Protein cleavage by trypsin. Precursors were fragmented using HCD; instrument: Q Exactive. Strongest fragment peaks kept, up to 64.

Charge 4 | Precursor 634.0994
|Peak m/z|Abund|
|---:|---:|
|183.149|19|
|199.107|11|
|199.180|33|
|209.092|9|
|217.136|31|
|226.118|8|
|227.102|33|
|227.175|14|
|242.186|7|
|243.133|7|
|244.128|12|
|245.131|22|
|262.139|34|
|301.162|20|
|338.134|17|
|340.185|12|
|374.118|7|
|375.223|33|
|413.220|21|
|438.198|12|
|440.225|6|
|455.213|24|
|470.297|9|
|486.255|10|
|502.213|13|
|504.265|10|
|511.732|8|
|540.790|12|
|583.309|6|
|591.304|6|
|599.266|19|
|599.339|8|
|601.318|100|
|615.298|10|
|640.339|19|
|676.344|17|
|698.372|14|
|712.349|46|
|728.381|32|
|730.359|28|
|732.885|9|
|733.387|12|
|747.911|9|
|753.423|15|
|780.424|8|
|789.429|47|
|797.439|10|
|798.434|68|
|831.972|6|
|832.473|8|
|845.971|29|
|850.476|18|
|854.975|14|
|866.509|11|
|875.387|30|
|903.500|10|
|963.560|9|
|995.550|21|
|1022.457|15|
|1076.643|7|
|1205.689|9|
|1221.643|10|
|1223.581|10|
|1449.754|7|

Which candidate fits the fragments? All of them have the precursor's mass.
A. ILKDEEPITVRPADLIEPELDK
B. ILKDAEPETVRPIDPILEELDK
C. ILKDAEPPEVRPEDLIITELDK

Candidate A: ILKDEEPITVRPADLIEPELDK. Series b and y, matched ions: 18 for A, 6 for B and 5 for C.

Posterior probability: 99%
Annotation:
601.32,y5
798.43,y14^2
789.43,b14^2
712.35,y6-H2O
262.14,y2
199.18,a2
227.10,internal EP
375.22,y3
728.38,b6
845.97,b15^2
730.36,y6
455.21,internal PELD
413.22,b7^2
301.16,y5^2
227.18,b2
854.98,y15^2
698.37,y12^2
502.21,internal KDEE
340.19,internal EPI
244.13,y2-H2O
199.11,internal EP-CO
1221.64,y11-H2O
504.27,y4
486.26,y4-H2O
903.50,y16^2
470.30,b4
747.91,y13^2
209.09,internal EP-H2O
599.34,b5
780.42,b14-H2O^2
374.12,internal DEE
243.13,internal IE
242.19,internal LK
440.23,internal RPAD
583.31,y5-H2O